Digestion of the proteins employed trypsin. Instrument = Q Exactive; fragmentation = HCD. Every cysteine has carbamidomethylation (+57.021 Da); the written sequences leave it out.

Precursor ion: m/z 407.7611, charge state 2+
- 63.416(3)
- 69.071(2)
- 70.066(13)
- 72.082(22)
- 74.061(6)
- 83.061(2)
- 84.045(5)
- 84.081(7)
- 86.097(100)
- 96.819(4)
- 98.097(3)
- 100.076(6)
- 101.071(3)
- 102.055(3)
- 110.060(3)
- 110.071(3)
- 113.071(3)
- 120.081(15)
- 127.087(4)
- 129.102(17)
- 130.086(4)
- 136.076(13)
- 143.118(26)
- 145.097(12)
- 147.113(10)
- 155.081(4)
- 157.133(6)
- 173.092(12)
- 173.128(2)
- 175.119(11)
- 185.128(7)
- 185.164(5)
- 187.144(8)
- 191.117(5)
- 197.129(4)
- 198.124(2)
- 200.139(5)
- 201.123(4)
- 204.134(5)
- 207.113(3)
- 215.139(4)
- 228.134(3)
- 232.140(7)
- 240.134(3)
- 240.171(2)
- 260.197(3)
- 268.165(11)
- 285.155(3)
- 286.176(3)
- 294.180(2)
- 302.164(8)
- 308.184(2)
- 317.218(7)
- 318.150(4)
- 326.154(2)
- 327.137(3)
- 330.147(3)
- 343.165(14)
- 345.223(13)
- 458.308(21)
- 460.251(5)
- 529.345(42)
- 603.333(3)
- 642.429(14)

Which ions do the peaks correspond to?
175.119: y1 +R; 232.140: y2 +G; 345.223: y3 +L; 458.308: y4 +L; 529.345: y5 +A; 642.429: y6 +I; 173.092: b2 +AT; 286.176: b3 +I; 155.081: b2-H2O; 268.165: b3-H2O; 145.097: a2; 157.133: internal IA-CO; 185.128: internal IA; 187.144: internal TI-CO; 197.129: internal TI-H2O; 215.139: internal TI; 74.061: immonium T; 86.097: immonium L/I

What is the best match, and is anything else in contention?
ATIALLGR - 99%